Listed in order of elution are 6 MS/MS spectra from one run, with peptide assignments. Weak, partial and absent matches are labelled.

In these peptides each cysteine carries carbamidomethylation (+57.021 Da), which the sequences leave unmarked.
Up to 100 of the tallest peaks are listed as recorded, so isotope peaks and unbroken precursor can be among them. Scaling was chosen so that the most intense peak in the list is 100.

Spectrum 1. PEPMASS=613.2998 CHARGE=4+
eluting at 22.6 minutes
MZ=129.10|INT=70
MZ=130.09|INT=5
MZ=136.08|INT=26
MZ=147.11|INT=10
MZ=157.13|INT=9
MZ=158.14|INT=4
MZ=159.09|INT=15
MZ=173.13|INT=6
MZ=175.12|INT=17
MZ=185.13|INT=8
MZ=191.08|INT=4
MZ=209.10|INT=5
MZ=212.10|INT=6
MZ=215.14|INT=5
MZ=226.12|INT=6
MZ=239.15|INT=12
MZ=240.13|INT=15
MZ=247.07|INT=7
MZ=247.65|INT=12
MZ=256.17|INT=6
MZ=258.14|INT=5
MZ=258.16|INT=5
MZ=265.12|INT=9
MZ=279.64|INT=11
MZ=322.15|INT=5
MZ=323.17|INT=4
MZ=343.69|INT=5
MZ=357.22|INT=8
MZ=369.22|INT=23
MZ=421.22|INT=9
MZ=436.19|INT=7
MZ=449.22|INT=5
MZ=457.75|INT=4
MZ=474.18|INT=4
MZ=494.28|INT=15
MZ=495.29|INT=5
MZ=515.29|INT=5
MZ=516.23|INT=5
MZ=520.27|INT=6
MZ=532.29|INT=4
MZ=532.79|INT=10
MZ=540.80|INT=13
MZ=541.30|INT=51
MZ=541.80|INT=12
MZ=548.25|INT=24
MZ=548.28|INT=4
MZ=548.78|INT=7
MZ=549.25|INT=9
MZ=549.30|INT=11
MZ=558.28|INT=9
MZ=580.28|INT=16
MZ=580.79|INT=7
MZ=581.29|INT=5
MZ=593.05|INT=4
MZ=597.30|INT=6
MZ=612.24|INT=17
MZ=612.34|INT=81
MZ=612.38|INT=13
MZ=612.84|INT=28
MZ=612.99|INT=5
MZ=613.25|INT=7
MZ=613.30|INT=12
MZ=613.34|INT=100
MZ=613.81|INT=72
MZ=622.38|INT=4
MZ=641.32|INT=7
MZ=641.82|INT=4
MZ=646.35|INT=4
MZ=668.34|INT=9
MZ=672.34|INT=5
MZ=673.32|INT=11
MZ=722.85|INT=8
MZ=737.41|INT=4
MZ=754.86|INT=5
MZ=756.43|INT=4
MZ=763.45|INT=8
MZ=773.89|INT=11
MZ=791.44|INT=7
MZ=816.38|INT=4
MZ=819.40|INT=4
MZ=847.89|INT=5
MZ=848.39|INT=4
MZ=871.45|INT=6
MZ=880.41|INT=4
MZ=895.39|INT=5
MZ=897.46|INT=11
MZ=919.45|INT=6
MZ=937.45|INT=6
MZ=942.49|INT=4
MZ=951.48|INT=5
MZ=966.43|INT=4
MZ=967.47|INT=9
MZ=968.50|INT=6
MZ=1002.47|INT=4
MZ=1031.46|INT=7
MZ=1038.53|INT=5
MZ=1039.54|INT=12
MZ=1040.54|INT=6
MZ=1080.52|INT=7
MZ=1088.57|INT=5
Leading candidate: KQKELEDAYWKDDDKHVM(ox)R
Est. probability: 0.99
Mods: oxidation on M18 | Cleavages seen: 11 of 18
Fragment matches:
* 136.08 = immonium Y
* 159.09 = immonium W
* 175.12 = y1
* 239.15 = b2-H2O
* 240.13 = b2-NH3
* 247.65 = y4-CH4SO++
* 258.16 = y2-CH4SO
* 279.64 = y4++
* 322.15 = y2
* 343.69 = y5++
* 357.22 = y3-CH4SO
* 421.22 = y3
* 449.22 = y10+++
* 474.18 = internal KDDD
* 494.28 = y4-CH4SO
* 495.29 = y4-CH4SO M+1
* 516.23 = y8++
* 548.28 = y9-CH4SO++
* 558.28 = y4
* 580.28 = y9++
* 597.30 = precursor-CH4SO++++
* 613.30 = precursor++++
* 622.38 = y5-CH4SO
* 641.32 = y10-CH4SO++
* 641.82 = y10-CH4SO++ M+1
* 673.32 = y10++
* 722.85 = y11-CH4SO++
* 737.41 = y6-CH4SO
* 754.86 = y11++
* 756.43 = b6
* 816.38 = b13-H2O++
* 847.89 = y13++
* 848.39 = y13++ M+1
* 871.45 = b7
* 942.49 = b8
* 967.47 = y8-CH4SO
* 1031.46 = y8

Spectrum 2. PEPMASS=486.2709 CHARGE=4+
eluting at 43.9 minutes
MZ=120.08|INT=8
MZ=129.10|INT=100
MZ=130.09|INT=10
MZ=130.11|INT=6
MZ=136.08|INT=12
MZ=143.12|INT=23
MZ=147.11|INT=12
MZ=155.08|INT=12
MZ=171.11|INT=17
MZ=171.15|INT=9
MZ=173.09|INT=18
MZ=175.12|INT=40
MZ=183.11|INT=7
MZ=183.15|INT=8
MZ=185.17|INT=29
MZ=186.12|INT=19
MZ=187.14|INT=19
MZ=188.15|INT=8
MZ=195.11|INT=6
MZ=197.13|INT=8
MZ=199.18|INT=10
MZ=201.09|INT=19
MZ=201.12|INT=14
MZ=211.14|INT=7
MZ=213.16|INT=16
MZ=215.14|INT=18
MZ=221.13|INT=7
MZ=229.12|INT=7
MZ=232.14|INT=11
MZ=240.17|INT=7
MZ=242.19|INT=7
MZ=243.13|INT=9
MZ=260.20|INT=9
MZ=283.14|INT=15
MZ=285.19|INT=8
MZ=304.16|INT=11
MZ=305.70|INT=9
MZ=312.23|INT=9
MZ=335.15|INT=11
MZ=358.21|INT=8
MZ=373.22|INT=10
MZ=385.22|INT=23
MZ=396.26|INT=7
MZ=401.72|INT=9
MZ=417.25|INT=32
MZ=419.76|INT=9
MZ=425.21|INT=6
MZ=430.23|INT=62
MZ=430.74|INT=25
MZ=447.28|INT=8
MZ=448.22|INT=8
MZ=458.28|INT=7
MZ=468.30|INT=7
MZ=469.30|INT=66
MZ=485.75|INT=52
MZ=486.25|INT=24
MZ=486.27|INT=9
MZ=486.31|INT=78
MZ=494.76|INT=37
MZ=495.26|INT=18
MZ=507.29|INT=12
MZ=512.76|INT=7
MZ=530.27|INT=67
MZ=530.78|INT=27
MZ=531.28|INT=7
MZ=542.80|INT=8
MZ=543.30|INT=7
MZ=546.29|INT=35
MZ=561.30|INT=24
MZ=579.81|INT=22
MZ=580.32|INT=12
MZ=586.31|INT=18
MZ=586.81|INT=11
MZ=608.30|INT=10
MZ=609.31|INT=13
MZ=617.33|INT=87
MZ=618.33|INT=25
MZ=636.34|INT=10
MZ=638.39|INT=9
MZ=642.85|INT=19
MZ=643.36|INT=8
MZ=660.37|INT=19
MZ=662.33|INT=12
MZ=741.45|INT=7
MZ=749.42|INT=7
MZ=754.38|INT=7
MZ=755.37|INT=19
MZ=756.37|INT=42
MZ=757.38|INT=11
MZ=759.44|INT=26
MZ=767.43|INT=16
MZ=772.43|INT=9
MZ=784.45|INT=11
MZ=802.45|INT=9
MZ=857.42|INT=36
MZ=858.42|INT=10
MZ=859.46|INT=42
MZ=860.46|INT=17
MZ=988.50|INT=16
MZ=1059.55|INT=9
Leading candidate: (carb)-KLKELEVAEGGKAELER
Est. probability: 0.98
Mods: carbamylation on the N-terminus | Cleavages seen: 11 of 16
Fragment matches:
* 175.12 = y1
* 285.19 = b2
* 304.16 = y2
* 396.26 = b3-NH3
* 401.72 = y7++
* 417.25 = y3
* 430.23 = y8++
* 430.74 = y8++ M+1
* 494.76 = y9++
* 495.26 = y9++ M+1
* 530.27 = y10++
* 530.78 = y10++ M+1
* 531.28 = y10++ M+2
* 546.29 = y4
* 579.81 = y11++
* 580.32 = y11++ M+1
* 617.33 = y5
* 618.33 = y5 M+1
* 638.39 = b5-NH3
* 767.43 = b6-NH3
* 784.45 = b6
* 802.45 = y7
* 859.46 = y8
* 860.46 = y8 M+1
* 988.50 = y9
* 1059.55 = y10

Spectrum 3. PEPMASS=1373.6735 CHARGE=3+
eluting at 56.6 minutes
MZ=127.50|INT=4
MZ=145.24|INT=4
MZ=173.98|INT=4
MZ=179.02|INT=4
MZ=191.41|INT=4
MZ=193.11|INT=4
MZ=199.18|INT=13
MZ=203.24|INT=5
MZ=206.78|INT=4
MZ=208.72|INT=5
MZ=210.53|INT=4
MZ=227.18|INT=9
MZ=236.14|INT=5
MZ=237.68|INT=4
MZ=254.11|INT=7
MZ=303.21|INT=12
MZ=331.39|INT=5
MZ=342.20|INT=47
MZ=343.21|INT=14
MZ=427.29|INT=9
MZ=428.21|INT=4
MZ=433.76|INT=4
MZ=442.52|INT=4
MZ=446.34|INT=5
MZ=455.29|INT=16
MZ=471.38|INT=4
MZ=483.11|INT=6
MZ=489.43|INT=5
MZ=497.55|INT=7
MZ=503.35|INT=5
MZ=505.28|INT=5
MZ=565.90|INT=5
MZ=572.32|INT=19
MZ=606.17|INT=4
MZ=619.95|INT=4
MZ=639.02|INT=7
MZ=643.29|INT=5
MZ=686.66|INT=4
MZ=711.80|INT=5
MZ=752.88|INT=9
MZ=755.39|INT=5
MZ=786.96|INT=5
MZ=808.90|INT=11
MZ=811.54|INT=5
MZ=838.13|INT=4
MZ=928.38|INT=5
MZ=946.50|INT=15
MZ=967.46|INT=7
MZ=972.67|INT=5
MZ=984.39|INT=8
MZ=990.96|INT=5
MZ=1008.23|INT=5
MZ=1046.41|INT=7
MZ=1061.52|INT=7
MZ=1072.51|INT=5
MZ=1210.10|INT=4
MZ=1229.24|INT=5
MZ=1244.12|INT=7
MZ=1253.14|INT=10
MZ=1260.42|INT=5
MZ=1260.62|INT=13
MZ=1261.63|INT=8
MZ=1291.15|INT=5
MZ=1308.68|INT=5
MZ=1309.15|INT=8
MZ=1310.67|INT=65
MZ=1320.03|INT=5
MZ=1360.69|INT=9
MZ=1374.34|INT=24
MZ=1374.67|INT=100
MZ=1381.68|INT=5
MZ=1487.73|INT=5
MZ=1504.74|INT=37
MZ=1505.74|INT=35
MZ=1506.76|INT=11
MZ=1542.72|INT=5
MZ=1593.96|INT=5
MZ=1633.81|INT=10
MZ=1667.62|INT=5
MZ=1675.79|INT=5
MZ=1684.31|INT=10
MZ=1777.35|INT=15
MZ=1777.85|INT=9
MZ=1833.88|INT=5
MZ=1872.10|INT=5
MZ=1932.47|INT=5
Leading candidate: ILDILGETCKSEPVKEESSELEQPFAQDTSSVGPDRK
Est. probability: 0.90
Mods: only the fixed ones | Cleavages seen: 10 of 36
Fragment matches:
* 199.18 = a2
* 227.18 = b2
* 303.21 = y2
* 342.20 = b3
* 343.21 = b3 M+1
* 427.29 = a4
* 455.29 = b4
* 572.32 = y5
* 752.88 = y14++
* 946.50 = y9
* 1061.52 = y10
* 1244.12 = b22++
* 1260.62 = y12
* 1261.63 = y12 M+1
* 1487.73 = y14-NH3
* 1504.74 = y14
* 1505.74 = y14 M+1

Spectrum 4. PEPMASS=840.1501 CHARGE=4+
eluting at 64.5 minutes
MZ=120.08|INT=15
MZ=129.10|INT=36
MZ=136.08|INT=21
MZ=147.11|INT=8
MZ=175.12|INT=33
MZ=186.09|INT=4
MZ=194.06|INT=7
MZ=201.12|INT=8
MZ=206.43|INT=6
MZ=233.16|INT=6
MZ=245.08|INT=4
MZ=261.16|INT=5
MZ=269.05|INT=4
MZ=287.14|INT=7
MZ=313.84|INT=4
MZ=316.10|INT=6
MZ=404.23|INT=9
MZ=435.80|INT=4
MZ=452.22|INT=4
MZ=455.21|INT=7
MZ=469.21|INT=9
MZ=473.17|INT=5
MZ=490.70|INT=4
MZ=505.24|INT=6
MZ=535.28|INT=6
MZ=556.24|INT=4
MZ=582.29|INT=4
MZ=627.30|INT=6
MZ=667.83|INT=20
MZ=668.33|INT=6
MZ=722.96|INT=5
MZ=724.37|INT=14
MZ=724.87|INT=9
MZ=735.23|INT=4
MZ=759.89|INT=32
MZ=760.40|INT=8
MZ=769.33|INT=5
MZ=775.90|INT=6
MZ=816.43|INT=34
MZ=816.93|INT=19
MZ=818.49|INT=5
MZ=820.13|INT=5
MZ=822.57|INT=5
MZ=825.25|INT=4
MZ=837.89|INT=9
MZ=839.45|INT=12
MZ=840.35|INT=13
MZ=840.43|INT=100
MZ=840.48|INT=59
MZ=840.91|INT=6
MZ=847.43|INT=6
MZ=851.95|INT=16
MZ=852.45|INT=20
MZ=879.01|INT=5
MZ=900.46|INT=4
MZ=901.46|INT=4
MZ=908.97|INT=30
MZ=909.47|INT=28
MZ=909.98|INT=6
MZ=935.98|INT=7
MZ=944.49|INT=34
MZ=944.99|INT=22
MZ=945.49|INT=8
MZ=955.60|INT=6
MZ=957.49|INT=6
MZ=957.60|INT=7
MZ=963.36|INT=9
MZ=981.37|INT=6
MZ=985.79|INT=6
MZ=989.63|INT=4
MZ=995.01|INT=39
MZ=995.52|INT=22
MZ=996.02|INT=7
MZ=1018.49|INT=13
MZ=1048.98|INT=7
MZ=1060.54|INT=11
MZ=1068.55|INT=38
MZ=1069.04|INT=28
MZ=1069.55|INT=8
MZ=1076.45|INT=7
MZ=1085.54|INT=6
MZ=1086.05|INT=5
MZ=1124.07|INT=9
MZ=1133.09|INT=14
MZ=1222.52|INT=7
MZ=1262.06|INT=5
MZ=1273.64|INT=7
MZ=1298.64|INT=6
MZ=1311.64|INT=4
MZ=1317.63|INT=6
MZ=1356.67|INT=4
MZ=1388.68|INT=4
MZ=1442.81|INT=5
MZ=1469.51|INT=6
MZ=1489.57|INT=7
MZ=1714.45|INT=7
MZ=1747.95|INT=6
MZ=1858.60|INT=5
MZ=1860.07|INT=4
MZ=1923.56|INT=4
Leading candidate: EGM(ox)TKEECLQFTANALALAMERDGSSGGVIR
Est. probability: 0.90
Mods: oxidation on M3 | Cleavages seen: 12 of 30
Fragment matches:
* 120.08 = immonium F
* 175.12 = y1
* 186.09 = internal AN
* 287.14 = internal TAN
* 316.10 = b3-H2O
* 667.83 = y13++
* 668.33 = y13++ M+1
* 724.37 = y14++
* 724.87 = y14++ M+1
* 759.89 = y15++
* 760.40 = y15++ M+1
* 816.43 = y16++
* 816.93 = y16++ M+1
* 847.43 = y9
* 851.95 = y17++
* 852.45 = y17++ M+1
* 900.46 = y18-NH3++
* 908.97 = y18++
* 909.47 = y18++ M+1
* 909.98 = y18++ M+2
* 935.98 = y19-NH3++
* 944.49 = y19++
* 944.99 = y19++ M+1
* 945.49 = y19++ M+2
* 963.36 = b8-H2O
* 981.37 = b8
* 995.01 = y20++
* 995.52 = y20++ M+1
* 996.02 = y20++ M+2
* 1068.55 = y21++
* 1069.04 = y21++ M+1
* 1069.55 = y21++ M+2
* 1076.45 = b9-H2O
* 1124.07 = y22-NH3++
* 1222.52 = b10
* 1317.63 = y13-NH3

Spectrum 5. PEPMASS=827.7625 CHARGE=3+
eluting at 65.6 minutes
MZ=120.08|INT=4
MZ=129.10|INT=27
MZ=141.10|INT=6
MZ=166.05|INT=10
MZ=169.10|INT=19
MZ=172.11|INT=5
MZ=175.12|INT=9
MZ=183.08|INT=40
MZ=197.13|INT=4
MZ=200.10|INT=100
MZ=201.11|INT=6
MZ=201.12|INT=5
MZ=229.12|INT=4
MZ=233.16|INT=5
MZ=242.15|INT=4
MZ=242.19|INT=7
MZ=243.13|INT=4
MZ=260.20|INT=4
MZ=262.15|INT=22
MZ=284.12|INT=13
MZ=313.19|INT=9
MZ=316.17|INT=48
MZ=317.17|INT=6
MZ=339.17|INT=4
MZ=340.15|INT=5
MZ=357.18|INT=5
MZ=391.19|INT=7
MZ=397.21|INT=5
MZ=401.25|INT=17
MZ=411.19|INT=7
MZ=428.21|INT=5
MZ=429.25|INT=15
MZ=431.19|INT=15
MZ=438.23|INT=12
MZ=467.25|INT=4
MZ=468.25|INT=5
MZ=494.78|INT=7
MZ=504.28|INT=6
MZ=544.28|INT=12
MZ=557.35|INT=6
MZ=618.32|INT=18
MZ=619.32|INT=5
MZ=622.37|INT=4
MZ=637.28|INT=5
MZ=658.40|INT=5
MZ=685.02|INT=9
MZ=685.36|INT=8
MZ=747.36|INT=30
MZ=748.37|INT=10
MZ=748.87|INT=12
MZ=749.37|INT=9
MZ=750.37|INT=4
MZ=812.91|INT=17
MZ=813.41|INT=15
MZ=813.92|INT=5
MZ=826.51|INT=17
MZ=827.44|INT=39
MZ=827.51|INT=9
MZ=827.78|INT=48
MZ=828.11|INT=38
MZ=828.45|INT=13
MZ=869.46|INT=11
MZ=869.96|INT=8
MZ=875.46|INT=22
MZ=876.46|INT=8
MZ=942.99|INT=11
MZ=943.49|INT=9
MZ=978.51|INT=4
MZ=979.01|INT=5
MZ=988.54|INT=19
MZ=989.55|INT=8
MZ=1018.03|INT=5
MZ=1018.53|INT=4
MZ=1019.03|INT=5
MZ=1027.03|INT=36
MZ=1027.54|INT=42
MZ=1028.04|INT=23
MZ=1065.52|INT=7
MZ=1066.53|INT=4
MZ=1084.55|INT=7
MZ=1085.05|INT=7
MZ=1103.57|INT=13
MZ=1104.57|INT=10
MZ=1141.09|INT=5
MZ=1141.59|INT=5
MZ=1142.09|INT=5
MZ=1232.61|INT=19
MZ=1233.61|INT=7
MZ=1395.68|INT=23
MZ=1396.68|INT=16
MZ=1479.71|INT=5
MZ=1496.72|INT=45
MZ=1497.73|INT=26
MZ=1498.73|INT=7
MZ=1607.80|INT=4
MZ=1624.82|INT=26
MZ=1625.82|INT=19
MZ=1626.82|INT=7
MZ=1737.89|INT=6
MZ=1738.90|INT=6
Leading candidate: AQLDPAFIKTYEDIKENLESR at M+1
Est. probability: 0.90
Mods: none | Cleavages seen: 19 of 20
Fragment matches:
* 120.08 = immonium F
* 141.10 = internal PA-CO
* 169.10 = internal PA
* 172.11 = a2
* 175.12 = y1
* 183.08 = b2-NH3
* 200.10 = b2
* 201.11 = b2 M+1
* 201.12 = internal LD-CO
* 229.12 = internal LD
* 242.15 = internal QL
* 242.19 = internal IK
* 243.13 = internal LE
* 262.15 = y2
* 284.12 = internal DPA
* 313.19 = b3
* 316.17 = internal PAF
* 317.17 = internal PAF M+1
* 357.18 = internal QLD
* 391.19 = y3
* 397.21 = internal LDPA
* 411.19 = b4-NH3
* 428.21 = b4
* 429.25 = internal PAFI
* 431.19 = internal DPAF
* 438.23 = y7++
* 494.78 = y8++
* 504.28 = y4
* 557.35 = internal PAFIK
* 618.32 = y5
* 619.32 = y5 M+1
* 658.40 = internal PAFIKT
* 747.36 = y6
* 748.37 = y6 M+1
* 748.87 = y12++
* 749.37 = y12++ M+1
* 812.91 = y13++
* 813.41 = y13++ M+1
* 813.92 = y13++ M+2
* 869.46 = y14++
* 869.96 = y14++ M+1
* 875.46 = y7
* 876.46 = y7 M+1
* 942.99 = y15++
* 943.49 = y15++ M+1
* 978.51 = y16++
* 979.01 = y16++ M+1
* 988.54 = y8
* 989.55 = y8 M+1
* 1018.03 = y17-H2O++
* 1018.53 = y17-H2O++ M+1
* 1019.03 = y17-H2O++ M+2
* 1027.03 = y17++
* 1027.54 = y17++ M+1
* 1028.04 = y17++ M+2
* 1084.55 = y18++
* 1085.05 = y18++ M+1
* 1103.57 = y9
* 1104.57 = y9 M+1
* 1141.09 = y19++
* 1141.59 = y19++ M+1
* 1142.09 = y19++ M+2
* 1232.61 = y10
* 1233.61 = y10 M+1
* 1395.68 = y11
* 1396.68 = y11 M+1
* 1496.72 = y12
* 1497.73 = y12 M+1
* 1498.73 = y12 M+2
* 1607.80 = y13-NH3
* 1624.82 = y13
* 1625.82 = y13 M+1
* 1626.82 = y13 M+2
* 1737.89 = y14
* 1738.90 = y14 M+1

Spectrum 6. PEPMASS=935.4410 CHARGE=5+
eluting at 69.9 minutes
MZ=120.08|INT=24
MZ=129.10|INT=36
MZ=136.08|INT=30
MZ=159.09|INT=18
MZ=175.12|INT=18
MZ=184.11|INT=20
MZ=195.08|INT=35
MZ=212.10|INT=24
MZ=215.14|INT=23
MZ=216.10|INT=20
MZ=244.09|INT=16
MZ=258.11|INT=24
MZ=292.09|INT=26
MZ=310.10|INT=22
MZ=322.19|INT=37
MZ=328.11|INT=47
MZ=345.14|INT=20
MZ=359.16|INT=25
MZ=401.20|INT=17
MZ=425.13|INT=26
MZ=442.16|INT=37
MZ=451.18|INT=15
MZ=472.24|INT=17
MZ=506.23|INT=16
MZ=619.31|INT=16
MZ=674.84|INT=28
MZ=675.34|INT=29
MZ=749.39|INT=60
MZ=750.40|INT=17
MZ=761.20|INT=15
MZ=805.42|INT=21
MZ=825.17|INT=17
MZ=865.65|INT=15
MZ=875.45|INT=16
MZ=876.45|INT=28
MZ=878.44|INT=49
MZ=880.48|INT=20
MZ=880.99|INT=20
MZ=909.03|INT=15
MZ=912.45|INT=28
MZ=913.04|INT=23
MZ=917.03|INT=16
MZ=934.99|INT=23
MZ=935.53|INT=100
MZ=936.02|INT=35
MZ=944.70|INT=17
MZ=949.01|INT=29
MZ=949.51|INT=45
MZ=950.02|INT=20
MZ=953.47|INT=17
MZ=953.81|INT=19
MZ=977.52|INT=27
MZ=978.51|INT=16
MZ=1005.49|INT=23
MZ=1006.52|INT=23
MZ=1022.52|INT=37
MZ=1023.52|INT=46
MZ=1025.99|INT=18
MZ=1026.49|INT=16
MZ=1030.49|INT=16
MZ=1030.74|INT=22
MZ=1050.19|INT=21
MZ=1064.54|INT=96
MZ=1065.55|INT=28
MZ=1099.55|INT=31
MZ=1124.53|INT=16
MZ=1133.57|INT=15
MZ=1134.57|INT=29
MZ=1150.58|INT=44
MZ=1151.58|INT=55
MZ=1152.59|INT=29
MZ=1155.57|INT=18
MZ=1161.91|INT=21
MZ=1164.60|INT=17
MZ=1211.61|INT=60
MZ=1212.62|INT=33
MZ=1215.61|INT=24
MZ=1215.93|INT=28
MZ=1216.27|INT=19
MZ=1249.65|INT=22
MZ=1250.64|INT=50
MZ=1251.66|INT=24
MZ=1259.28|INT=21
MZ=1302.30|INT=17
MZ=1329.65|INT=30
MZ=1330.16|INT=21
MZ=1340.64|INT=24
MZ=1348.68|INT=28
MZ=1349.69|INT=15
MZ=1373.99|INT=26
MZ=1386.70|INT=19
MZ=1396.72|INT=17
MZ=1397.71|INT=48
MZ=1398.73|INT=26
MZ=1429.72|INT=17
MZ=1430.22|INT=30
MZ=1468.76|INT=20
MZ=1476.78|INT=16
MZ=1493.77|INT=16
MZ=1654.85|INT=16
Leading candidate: NPDDITNEEYGEFYKSLTNDWEDHLAVKHFSVEGQLEFR at M+1
Est. probability: 0.80
Runners-up: NPDDITNEEYGEFYKSLTN(deam)DWEDHLAVKHFSVEGQLEFR - 0.10
The 1 Da shift has two readings: isotope or deamidation.
Fragment matches (top candidate):
* 120.08 = immonium F
* 136.08 = immonium Y
* 159.09 = immonium W
* 175.12 = y1
* 184.11 = a2
* 195.08 = b2-NH3
* 212.10 = b2
* 310.10 = b3-NH3
* 322.19 = y2
* 328.11 = internal PDD
* 345.14 = internal TNE
* 425.13 = b4-NH3
* 442.16 = b4
* 674.84 = y11++
* 675.34 = y5-NH3
* 749.39 = y6
* 750.40 = y6 M+1
* 878.44 = y7
* 880.48 = y15++
* 880.99 = y15++ M+1
* 949.01 = y16++
* 949.51 = y16++ M+1
* 950.02 = y16++ M+2
* 977.52 = y8
* 978.51 = y8 M+1
* 1006.52 = y17++
* 1050.19 = y26+++
* 1064.54 = y9
* 1065.55 = y9 M+1
* 1155.57 = y19-NH3++
* 1211.61 = y10
* 1212.62 = y10 M+1
* 1215.61 = y30+++
* 1348.68 = y11
* 1349.69 = y11 M+1
* 1476.78 = y12

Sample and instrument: In terms of species, the sample is from Homo sapiens. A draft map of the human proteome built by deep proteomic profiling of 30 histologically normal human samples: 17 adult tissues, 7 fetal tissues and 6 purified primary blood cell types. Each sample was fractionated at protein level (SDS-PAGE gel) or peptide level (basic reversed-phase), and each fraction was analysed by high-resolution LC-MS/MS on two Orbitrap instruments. Recorded for this sample: clinical group: histologically normal; time: fetal; material: ovary; extract: basic reversed-phase peptide fractionation; method: basic reversed-phase fractionation, LTQ Orbitrap Elite; fraction: 18. For digestion, trypsin was used. The method of fragmentation was HCD.